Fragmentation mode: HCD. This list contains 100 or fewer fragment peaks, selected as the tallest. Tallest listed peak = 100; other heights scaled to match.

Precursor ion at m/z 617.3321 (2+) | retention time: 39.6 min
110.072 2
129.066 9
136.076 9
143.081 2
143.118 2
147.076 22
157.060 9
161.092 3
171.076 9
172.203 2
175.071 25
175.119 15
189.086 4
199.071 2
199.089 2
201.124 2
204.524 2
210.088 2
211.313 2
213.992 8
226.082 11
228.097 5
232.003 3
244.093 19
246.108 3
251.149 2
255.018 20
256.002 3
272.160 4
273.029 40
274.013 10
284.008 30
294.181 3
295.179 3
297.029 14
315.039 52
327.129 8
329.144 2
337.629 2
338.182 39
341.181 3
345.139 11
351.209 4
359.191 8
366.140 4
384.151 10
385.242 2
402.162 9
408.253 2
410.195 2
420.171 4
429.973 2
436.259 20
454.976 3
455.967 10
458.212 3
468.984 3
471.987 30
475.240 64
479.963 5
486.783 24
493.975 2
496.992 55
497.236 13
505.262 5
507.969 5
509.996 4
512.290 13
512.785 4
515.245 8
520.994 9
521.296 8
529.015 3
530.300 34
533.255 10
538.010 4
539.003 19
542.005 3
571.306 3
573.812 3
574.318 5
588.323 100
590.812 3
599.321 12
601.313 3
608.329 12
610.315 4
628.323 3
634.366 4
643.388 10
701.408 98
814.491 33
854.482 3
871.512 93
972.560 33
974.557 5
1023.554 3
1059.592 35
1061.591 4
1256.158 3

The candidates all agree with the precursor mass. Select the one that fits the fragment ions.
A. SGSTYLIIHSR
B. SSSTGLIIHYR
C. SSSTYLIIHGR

B, SSSTGLIIHYR.

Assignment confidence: firm
Peak identities:
- 110.072: imm H
- 136.076: imm Y
- 147.076: a2+
- 157.060: b2-H2O+
- 161.092: int(ST-CO)
- 171.076: int(ST-H2O)
- 175.071: b2+
- 175.119: y1+
- 189.086: int(ST)
- 228.097: int(STG-H2O)
- 244.093: b3-H2O+
- 246.108: int(STG)
- 251.149: int(IH)
- 272.160: int(TGL)
- 338.182: y2+
- 345.139: b4-H2O+
- 351.209: y5++
- 359.191: int(STGL)
- 385.242: int(TGLI)
- 402.162: b5-H2O+
- 420.171: b5+
- 436.259: y7++
- 458.212: y3-NH3+
- 475.240: y3+
- 486.783: y8++
- 505.262: a6+
- 515.245: b6-H2O+
- 521.296: y9-H2O++
- 530.300: y9++
- 533.255: b6+
- 573.812: y10++
- 588.323: y4+
- 608.329: precursor-H2O++
- 628.323: b7-H2O+
- 701.408: y5+
- 814.491: y6+
- 854.482: y7-NH3+
- 871.512: y7+
- 972.560: y8+
- 1059.592: y9+